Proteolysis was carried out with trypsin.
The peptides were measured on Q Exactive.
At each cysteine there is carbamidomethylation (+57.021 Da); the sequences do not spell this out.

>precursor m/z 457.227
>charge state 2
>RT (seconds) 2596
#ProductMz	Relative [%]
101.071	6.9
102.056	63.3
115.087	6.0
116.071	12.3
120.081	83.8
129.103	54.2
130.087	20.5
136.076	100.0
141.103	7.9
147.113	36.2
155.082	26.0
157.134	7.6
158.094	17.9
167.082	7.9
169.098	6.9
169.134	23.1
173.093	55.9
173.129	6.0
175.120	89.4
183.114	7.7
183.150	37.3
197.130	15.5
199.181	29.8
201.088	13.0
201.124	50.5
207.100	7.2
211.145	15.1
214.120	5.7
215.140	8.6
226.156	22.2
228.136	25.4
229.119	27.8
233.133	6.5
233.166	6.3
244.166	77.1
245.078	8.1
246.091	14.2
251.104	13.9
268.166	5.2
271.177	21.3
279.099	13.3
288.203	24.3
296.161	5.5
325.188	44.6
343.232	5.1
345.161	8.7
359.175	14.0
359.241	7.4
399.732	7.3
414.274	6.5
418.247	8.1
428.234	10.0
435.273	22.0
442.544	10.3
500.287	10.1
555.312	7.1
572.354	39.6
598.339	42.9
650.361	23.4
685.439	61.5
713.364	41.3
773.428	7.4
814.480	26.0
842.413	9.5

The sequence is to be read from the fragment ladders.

Precursor at m/z 457.227 and 2+, hence neutral mass 912.439 Da.

y ladder, read from the C-terminal end, beginning with water plus a proton (19.018):
y1 175.120: +156.102 = R
y2 288.203: +113.083 = L/I
y3 435.273: +147.070 = F
y4 598.339: +163.066 = Y
y5 713.364: +115.025 = D
y6 842.413: +129.049 = E
What remains between the final y ion and the whole peptide (MH+)? 71.03 = A

The peptide comes out as AEDYFLR, calculated mass 912.434 Da. Caveat: nothing in these steps tells L from I.

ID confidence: almost certain
Matched peaks: 175.12 [y(1)], 288.20 [y(2)], 435.27 [y(3)], 598.34 [y(4)], 713.36 [y(5)], 842.41 [y(6)], 201.09 [b(2)], 158.09 [y(1)-NH3], 271.18 [y(2)-NH3], 418.25 [y(3)-NH3], 173.09 [a(2)], 102.06 [imm(E)], 120.08 [imm(F)], 136.08 [imm(Y)]